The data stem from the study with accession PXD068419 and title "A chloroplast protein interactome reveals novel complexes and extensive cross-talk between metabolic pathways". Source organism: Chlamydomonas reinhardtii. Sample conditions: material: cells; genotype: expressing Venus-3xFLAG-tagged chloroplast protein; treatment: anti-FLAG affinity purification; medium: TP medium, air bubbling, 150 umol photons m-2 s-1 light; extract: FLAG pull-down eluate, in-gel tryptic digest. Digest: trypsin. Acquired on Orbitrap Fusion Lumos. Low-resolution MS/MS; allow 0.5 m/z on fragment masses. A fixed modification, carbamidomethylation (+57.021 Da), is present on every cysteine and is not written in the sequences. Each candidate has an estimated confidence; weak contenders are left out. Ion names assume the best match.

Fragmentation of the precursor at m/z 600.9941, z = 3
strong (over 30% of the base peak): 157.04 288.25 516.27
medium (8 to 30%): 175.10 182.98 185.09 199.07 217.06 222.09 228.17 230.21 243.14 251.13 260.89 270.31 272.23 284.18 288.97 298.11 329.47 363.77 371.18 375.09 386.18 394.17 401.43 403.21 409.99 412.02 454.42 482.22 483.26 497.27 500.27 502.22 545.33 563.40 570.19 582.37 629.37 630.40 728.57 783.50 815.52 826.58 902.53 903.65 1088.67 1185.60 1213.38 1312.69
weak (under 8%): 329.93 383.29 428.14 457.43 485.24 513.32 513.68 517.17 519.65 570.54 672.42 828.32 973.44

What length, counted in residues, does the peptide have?
17 residues long.

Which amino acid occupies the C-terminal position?
That is arginine (R).

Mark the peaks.
175.10  y1 +R
288.25  y2 +I
403.21  y3 +D
516.27  y4 +I
629.37  y5 +L
728.57  y6 +V
815.52  y7 +S
902.53  y8 +S
973.44  y9 +A
1088.67  y10 +D
185.09  b2 +AL
500.27  b5 +DTV
828.32  b8 +VND
386.18  y3-NH3
1185.60  y11-NH3
383.29  b4-H2O
482.22  b5-H2O
272.23  a3
157.04  a2 or y1-H2O
517.17  y4 iso1
630.40  y5 iso1
903.65  y8 iso1

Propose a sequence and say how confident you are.
ALDTVVNDASSVLIDIR (confidence 0.99)

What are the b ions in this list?
b2, b5 and b8.